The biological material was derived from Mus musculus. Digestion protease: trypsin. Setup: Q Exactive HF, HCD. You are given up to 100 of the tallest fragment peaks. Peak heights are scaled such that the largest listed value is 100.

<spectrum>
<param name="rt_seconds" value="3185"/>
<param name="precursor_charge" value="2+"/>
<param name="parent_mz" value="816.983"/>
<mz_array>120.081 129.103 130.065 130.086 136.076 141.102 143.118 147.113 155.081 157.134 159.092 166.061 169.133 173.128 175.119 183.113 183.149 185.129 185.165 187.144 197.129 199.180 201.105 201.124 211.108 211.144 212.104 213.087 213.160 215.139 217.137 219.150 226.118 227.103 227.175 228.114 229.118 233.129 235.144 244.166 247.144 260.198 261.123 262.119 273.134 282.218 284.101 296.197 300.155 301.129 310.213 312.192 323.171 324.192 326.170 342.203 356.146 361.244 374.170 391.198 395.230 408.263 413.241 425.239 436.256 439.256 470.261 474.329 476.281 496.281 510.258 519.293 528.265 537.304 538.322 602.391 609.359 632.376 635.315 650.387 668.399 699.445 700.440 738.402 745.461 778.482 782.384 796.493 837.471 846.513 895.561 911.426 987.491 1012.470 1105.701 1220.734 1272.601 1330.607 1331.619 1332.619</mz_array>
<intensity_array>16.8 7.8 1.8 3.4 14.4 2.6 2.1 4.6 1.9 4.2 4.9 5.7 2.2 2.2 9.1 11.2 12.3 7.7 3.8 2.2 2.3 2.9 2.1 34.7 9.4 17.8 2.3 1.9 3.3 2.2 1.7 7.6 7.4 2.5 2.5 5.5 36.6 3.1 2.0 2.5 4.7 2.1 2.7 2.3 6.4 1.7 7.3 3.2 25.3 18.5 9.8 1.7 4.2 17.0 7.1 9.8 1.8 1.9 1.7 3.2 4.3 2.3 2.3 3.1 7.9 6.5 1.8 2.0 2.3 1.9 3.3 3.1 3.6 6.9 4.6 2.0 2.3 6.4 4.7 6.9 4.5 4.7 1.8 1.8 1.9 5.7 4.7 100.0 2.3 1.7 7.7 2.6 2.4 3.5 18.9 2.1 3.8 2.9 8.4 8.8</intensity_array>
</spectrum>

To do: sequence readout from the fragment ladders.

Precursor (2+) at m/z 816.983: neutral mass 1631.951 Da.

y series from the C-terminal end, starting value H2O + H+ (19.018):
y1 147.113: +128.095 = K
y2 260.198: +113.085 = L/I
y3 361.244: +101.046 = T
y4 474.329: +113.085 = L/I
y5 602.391: +128.062 = Q
y6 699.445: +97.054 = P
y7 796.493: +97.048 = P
y8 895.561: +99.068 = V
y10 1105.701: +210.140 = possibly L/I + P (order not shown)
y11 1220.734: +115.033 = D
Last y ion to whole peptide (MH+): 412.22 = an unread stretch

b ions read from the N-terminal end; the starting point is a proton (1.007):
b2 229.118: +228.111 = possibly D + L/I, or E + V, or M + P (order not shown)
b3 342.203: +113.085 = L/I
b4 413.241: +71.038 = A
b5 528.265: +115.024 = D
b7 738.402: +210.137 = possibly L/I + P (order not shown)
b8 837.471: +99.069 = V

Reading, N- to C-terminus: [228.111 Da]LAD[210.137 Da]VPPQLTLK (unresolved stretches are given as masses). L is written for L/I.

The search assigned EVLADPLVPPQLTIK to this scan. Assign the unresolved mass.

EV accounts for the 228.111 gap (calc. 228.111).
PL accounts for the 210.137 gap (calc. 210.137).
Total: 1631.950 Da calculated, 1631.951 Da from the precursor.

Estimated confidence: very high
Matched peaks:
147.113	y1
260.198	y2
361.244	y3
474.329	y4
602.391	y5
699.445	y6
796.493	y7
895.561	y8
1105.701	y10
1220.734	y11
229.118	b2
342.203	b3
413.241	b4
528.265	b5
738.402	b7
837.471	b8
129.103	y1-H2O
130.086	y1-NH3
778.482	y7-H2O
211.108	b2-H2O
324.192	b3-H2O
395.230	b4-H2O
510.258	b5-H2O
201.124	a2
157.134	int LA-CO
169.133	int VP-CO
183.149	int PL-CO
185.129	int LA
185.165	int VL-CO
187.144	int LT-CO
197.129	int VP
211.144	int PL
213.087	int DP
213.160	int VL
215.139	int LT
226.118	int PQ
300.155	int LAD
310.213	int PLV
323.171	int PPQ
326.170	int DPL
425.239	int DPLV
436.256	int PPQL
537.304	int PPQLT
632.376	int PLVPPQ
650.387	int PPQLTI